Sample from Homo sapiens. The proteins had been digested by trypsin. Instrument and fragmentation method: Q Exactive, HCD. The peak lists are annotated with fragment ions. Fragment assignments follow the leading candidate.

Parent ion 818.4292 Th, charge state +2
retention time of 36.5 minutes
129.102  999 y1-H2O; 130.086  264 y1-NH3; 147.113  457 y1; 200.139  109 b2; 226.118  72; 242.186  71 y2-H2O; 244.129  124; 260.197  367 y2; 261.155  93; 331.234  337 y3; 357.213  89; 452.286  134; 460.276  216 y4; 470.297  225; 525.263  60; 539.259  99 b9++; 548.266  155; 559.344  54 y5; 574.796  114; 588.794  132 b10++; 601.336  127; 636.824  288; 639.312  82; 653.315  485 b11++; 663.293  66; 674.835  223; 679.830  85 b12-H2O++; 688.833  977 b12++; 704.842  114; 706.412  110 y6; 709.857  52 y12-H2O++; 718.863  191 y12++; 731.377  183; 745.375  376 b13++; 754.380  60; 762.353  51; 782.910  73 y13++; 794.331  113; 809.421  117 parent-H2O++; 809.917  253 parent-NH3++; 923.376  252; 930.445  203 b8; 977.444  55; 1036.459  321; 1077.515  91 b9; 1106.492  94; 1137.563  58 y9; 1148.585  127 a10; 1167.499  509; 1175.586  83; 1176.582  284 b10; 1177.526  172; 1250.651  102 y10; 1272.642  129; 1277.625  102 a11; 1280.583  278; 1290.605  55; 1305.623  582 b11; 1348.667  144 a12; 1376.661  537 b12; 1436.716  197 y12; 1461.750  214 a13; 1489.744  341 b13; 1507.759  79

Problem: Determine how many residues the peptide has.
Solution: The peptide has 14 residues.

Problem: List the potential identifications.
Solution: AKGELC[+57.0215]RDFVEALK
ID confidence: 0.99
Next best: none
Probably mixed in: IDKLMIEMDGTENK, 2+, precursor 818.90. Ions: 261.155 -> y2, 357.213 -> b3, 470.297 -> b4, 548.266 -> y5, 601.336 -> b5, 663.293 -> y6, 794.331 -> y7, 923.376 -> y8, 1036.459 -> y9, 1167.499 -> y10, 1280.583 -> y11